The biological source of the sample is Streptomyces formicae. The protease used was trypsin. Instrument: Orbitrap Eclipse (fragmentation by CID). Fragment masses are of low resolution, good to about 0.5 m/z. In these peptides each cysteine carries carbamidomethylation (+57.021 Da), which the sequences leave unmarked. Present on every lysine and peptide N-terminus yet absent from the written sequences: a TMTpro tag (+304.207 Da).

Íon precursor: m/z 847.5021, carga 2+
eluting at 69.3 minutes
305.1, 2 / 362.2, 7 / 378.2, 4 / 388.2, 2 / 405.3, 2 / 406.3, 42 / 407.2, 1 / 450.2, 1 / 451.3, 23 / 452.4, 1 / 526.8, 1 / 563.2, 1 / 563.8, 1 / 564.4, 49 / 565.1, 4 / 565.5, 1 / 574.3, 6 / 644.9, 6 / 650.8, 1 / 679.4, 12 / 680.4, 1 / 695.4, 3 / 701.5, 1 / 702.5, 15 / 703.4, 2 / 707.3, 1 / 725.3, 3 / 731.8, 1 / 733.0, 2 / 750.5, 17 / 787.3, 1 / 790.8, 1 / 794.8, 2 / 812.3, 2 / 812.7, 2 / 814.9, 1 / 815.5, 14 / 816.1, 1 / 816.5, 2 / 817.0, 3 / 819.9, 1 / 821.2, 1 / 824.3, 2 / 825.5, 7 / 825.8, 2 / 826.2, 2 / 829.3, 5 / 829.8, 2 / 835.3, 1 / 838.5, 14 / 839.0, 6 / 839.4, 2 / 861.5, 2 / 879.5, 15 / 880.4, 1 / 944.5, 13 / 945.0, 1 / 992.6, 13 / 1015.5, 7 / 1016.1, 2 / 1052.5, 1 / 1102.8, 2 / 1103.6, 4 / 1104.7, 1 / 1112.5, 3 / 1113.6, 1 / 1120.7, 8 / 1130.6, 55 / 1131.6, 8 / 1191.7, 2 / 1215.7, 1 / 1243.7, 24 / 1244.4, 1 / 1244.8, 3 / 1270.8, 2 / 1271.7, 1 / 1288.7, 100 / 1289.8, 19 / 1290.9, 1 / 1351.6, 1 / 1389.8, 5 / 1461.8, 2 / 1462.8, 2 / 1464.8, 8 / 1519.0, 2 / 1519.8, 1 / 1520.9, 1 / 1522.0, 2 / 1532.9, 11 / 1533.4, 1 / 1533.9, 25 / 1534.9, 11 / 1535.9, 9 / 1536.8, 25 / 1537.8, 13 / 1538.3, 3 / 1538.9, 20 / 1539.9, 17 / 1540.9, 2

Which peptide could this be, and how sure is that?
1. TPAQIEADIK | 99%

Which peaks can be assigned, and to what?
[(451.3, "y1"), (564.4, "y2"), (679.4, "y3"), (750.5, "y4"), (879.5, "y5"), (992.6, "y6"), (1120.7, "y7"), (1288.7, "y9"), (644.9, "y9++"), (406.3, "b1"), (574.3, "b3"), (702.5, "b4"), (815.5, "b5"), (944.5, "b6"), (1015.5, "b7"), (1130.6, "b8"), (1243.7, "b9"), (1103.6, "y7-NH3"), (1112.5, "b8-H2O"), (378.2, "a1"), (838.5, "p-H2O++"), (407.2, "b1 isotope"), (452.4, "y1 isotope"), (680.4, "y3 isotope"), (703.4, "b4 isotope"), (880.4, "y5 isotope"), (1104.7, "y7-NH3 isotope"), (1131.6, "b8 isotope"), (1289.8, "y9 isotope")]

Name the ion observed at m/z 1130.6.
m/z 1130.6 is identified as b8, representing the first 8 residues (TPAQIEAD), charge 1+.

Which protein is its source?
Cytoplasmic membrane protein FsxA (KY5_3034c, A0A291Q8U8), residues 8 to 17.